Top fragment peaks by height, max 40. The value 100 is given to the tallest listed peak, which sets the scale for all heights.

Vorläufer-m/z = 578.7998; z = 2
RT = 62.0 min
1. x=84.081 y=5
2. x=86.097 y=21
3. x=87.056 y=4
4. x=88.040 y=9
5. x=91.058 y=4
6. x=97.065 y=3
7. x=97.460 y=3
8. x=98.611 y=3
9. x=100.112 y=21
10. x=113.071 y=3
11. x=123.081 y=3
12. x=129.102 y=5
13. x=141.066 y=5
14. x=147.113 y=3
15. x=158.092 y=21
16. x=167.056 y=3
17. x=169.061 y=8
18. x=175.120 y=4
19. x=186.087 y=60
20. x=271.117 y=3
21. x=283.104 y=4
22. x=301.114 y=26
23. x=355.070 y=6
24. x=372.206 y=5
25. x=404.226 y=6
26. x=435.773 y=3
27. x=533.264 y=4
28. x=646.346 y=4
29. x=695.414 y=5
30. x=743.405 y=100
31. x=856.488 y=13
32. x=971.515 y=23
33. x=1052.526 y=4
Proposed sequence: NADLPLEAGTR
Reliability: near certain, 99%
Modified residues: none
Molecular formula: C48H81N15O18
Calculated monoisotopic mass: 1155.5884 Da
Intensity explained: 79%
Cleavages seen: 7 of 10
Protein match: Peptidase C1A papain C-terminal domain-containing protein (CHLRE_17g697300v5, A0A2K3CNP0)
Position in protein: 341-351
Residues the ladder does not order: N1-A2, A8-T10
Peak annotations: 175.12 (y1); 404.23 (y4); 533.26 (y5); 646.35 (y6); 743.41 (y7); 372.21 (y7 2+); 856.49 (y8); 971.52 (y9); 186.09 (b2); 301.11 (b3); 169.06 (b2-NH3); 283.10 (b3-H2O); 87.06 (a1); 158.09 (a2); 86.10 (imm L/I); 88.04 (imm D)

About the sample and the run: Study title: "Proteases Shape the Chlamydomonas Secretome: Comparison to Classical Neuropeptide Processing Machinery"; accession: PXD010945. Biological source: Chlamydomonas reinhardtii. Digest: trypsin. The peptides were measured on Orbitrap Fusion.